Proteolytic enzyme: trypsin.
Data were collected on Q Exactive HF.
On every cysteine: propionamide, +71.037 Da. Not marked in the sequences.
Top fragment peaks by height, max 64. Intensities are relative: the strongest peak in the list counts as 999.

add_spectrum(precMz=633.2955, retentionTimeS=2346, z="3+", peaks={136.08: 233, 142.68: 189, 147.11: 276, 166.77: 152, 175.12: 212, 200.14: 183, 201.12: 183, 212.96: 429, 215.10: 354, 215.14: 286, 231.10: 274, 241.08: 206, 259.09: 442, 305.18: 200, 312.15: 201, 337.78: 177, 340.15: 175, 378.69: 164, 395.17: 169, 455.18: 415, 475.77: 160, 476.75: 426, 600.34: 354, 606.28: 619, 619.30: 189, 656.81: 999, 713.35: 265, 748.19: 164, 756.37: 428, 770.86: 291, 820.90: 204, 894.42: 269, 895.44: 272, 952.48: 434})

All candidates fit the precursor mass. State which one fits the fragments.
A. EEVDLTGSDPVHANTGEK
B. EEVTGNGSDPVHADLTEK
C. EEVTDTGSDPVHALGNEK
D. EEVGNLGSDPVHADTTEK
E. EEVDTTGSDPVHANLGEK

EEVDLTGSDPVHANTGEK (A). Matched b and y ions stand at 11 for A, 3 for B, 3 for C, 3 for D and 4 for E.

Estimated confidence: secure, 99%
Peaks accounted for:
y13++: 656.81
y12++: 606.28
b2: 259.09
y9: 952.48
y7: 756.37
y9++: 476.75
b4-H2O: 455.18
internal VD: 215.10
y15++: 770.86
internal LT: 215.14
y1: 147.11
a2: 231.10
y14++: 713.35
b2-H2O: 241.08
internal DPV: 312.15
y6: 619.30
b3-H2O: 340.15
y7++: 378.69